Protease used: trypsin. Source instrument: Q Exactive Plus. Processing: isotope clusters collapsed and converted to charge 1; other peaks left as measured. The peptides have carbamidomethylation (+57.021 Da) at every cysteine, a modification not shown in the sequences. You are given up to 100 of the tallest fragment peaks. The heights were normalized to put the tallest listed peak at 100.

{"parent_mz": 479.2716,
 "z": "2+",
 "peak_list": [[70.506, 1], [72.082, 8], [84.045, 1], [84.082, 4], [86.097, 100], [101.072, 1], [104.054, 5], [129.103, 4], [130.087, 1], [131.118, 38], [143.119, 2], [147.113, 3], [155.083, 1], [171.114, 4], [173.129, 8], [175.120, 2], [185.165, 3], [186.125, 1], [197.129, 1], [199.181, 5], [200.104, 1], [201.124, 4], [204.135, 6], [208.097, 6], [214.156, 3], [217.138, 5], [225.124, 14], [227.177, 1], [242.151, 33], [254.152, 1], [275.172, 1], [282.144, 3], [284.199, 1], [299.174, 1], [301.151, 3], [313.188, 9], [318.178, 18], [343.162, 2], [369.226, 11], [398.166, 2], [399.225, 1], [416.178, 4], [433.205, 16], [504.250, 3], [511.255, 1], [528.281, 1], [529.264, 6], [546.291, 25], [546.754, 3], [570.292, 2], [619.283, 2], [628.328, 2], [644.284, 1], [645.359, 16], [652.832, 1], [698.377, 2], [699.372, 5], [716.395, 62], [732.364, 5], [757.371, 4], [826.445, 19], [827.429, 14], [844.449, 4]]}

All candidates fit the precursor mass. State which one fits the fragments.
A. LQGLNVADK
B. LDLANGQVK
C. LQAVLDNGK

C (LQAVLDNGK). Matched b and y ion counts: 6 for A, 2 for B and 10 for C.

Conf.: 0.99
Fragment matches:
147.113	y1
204.135	y2
318.178	y3
433.205	y4
546.291	y5
645.359	y6
716.395	y7
844.449	y8
242.151	b2
313.188	b3
129.103	y1-H2O
130.087	y1-NH3
186.125	y2-H2O
301.151	y3-NH3
416.178	y4-NH3
528.281	y5-H2O
529.264	y5-NH3
628.328	y6-NH3
699.372	y7-NH3
826.445	y8-H2O
827.429	y8-NH3
225.124	b2-NH3
214.156	a2
143.119	AV-CO internal
171.114	AV internal
200.104	QA internal
284.199	AVL internal
299.174	QAV internal
343.162	LDN internal
399.225	AVLD internal
72.082	immonium V
84.045	immonium Q-NH3
84.082	immonium K-NH3
86.097	immonium L/I
101.072	immonium Q